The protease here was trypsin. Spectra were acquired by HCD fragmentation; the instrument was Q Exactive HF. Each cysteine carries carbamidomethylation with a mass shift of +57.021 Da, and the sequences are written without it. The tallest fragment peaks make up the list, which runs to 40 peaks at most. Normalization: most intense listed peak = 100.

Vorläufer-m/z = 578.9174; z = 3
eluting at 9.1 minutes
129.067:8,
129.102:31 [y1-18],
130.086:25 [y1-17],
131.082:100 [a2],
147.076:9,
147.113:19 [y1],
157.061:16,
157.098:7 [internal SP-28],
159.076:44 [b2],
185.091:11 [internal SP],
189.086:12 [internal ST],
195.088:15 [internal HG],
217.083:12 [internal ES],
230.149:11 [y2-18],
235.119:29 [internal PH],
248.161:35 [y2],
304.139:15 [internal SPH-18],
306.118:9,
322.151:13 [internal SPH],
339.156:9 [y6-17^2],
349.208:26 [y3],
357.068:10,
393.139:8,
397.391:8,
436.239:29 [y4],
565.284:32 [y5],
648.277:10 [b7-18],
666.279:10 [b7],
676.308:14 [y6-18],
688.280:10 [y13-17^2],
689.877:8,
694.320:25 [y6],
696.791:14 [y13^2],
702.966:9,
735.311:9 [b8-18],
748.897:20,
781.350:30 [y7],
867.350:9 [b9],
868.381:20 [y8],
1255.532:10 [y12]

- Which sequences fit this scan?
  SASPHGESNSSEESTTK
Confidence: near certain
Other possibilities: none in contention